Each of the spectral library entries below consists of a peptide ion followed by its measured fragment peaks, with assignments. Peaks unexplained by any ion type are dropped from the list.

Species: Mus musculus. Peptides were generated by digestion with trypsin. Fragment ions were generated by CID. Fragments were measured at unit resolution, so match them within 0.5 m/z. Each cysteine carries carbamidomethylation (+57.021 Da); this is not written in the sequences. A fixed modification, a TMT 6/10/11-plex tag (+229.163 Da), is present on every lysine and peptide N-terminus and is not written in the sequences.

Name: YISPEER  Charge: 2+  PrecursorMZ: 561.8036
1) [175.2,9] "y1"
2) [286.2,3] "y2-H2O"
3) [287.2,4] "y2-NH3"
4) [304.3,61] "y2"
5) [365.3,3] "a1"
6) [393.3,12] "b1"
7) [506.4,11] "b2"
8) [513.3,3] "y4-NH3"
9) [553.0,28] "precursor-H2O++"
10) [593.3,17] "b3"
11) [594.5,1] "b3 M+1"
12) [617.4,6] "y5"
13) [730.3,9] "y6"
14) [731.3,4] "y6 M+1"
15) [791.5,5] "a5"
16) [819.5,100] "b5"
17) [948.5,20] "b6"
P(correct): 95%